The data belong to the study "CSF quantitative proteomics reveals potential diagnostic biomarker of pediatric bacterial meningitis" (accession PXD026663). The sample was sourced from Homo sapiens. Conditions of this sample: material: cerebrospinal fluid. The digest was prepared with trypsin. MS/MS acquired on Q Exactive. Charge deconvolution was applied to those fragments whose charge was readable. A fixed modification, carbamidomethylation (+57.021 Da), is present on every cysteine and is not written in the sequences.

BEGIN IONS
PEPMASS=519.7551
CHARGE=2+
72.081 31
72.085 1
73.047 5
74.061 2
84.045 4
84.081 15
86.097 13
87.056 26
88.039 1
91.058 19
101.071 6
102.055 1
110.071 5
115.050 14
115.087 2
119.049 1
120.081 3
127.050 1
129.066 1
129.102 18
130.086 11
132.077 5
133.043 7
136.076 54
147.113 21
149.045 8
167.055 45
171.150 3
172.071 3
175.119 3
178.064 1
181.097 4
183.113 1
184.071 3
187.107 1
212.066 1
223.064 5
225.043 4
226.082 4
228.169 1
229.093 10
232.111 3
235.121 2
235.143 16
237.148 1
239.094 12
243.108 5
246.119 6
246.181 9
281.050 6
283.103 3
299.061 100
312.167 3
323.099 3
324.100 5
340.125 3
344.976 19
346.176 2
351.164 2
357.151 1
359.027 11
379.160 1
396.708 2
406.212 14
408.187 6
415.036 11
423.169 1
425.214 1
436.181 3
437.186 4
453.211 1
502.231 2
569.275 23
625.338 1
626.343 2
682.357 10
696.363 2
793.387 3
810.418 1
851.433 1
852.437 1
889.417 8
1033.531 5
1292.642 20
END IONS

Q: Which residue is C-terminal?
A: K, that is, lysine.

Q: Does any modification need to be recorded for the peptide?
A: No modification to report.

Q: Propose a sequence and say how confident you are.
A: GGNQLYCVK
Confidence: firm

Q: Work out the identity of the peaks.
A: 147.113 y1 | 246.181 y2 | 406.212 y3 | 569.275 y4 | 682.357 y5 | 810.418 y6 | 115.050 b2 | 229.093 b3 | 357.151 b4 | 129.102 y1-18 | 130.086 y1-17 | 228.169 y2-18 | 793.387 y6-17 | 212.066 b3-17 | 340.125 b4-17 | 453.211 b5-17 | 87.056 a2 | 423.169 internal YCV | 437.186 internal LYC | 72.081 immonium V | 84.045 immonium Q-17 | 84.081 immonium K-17 | 86.097 immonium L/I | 101.071 immonium Q | 133.043 immonium C(cam) | 136.076 immonium Y

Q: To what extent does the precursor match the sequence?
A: The m/z calculates to 519.7555, so the error is -0.7 ppm.